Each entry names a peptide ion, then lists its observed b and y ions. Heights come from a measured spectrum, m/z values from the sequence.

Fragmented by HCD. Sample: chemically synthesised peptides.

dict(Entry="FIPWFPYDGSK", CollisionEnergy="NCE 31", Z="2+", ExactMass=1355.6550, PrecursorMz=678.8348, mzs=[147.11, 234.14, 261.16, 291.17, 358.21, 406.19, 544.29, 569.26, 666.31, 691.36, 788.41, 813.38, 999.46], intensities=[90, 20, 20, 150, 360, 90, 90, 50, 999, 60, 20, 519, 519], label=["y1", "y2", "b2", "y3", "b3", "y4", "b4", "y5", "y6", "b5", "b6", "y7", "y8"])

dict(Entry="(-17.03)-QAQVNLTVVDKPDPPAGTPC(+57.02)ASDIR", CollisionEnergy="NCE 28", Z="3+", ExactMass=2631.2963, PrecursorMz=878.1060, mzs=[175.12, 288.20, 311.14, 409.69, 410.20, 524.25, 621.30, 637.33, 727.34, 791.39, 818.38, 848.90, 898.44, 919.43, 947.97, 976.45, 998.49, 1055.04, 1112.06, 1144.54, 1241.59, 1391.72, 1453.67], intensities=[130, 410, 979, 160, 430, 310, 999, 609, 120, 250, 420, 220, 370, 110, 310, 210, 649, 260, 280, 190, 709, 200, 220], label=["y1", "y2", "b3", "y7²⁺", "b4", "b5", "y12²⁺", "b6", "y14²⁺", "y15²⁺", "y7", "y16²⁺", "y17²⁺", "y8", "y18²⁺", "y9", "y19²⁺", "y20²⁺", "y21²⁺", "y11", "y12", "b13", "y14"])

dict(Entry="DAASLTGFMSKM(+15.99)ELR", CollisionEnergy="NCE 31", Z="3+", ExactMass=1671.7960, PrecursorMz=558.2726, mzs=[175.12, 187.07, 258.11, 288.20, 345.14, 390.21, 417.25, 455.73, 557.77, 564.28, 608.30, 664.84, 692.38, 708.35, 743.87, 779.41, 910.45, 1057.52, 1114.54, 1215.59], intensities=[173, 999, 235, 214, 71, 31, 41, 61, 377, 92, 724, 347, 82, 662, 693, 224, 184, 41, 112, 61], label=["y1", "b2", "b3", "y2", "b4", "y6²⁺", "y3", "y7²⁺", "y9²⁺", "y4", "y10²⁺", "y11²⁺", "y5", "y12²⁺", "y13²⁺", "y6", "y7", "y8", "y9", "y10"])